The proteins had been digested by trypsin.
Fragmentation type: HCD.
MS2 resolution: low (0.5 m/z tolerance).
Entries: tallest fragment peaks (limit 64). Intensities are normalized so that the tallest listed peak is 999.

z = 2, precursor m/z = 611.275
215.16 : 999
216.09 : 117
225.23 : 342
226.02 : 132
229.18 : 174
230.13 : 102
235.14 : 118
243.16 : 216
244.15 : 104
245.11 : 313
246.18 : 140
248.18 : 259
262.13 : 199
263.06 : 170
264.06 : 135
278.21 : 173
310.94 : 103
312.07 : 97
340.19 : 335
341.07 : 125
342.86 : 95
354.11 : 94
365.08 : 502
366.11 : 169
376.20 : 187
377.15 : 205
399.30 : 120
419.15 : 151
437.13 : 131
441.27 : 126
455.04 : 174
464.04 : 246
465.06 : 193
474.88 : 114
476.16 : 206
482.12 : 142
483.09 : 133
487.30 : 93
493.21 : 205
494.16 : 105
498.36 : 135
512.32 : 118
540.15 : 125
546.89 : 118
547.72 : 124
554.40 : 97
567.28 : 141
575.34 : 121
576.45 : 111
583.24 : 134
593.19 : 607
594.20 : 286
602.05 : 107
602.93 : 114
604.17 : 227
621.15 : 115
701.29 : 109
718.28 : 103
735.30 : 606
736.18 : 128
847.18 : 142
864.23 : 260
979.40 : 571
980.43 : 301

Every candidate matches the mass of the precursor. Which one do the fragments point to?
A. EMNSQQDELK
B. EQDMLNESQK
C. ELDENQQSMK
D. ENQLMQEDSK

C

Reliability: near certain, 99%
What each peak is: a2 (215.16), b2-H2O (225.23), b2 (243.16), y2 (278.21), b3-H2O (340.19), y3 (365.08), y3 M+1 (366.11), y4-NH3 (476.16), b4 (487.30), y4 (493.21), y9(2+) (546.89), b5-H2O (583.24), y5 (621.15), y6 (735.30), y6 M+1 (736.18), y7 (864.23), y8 (979.40), y8 M+1 (980.43)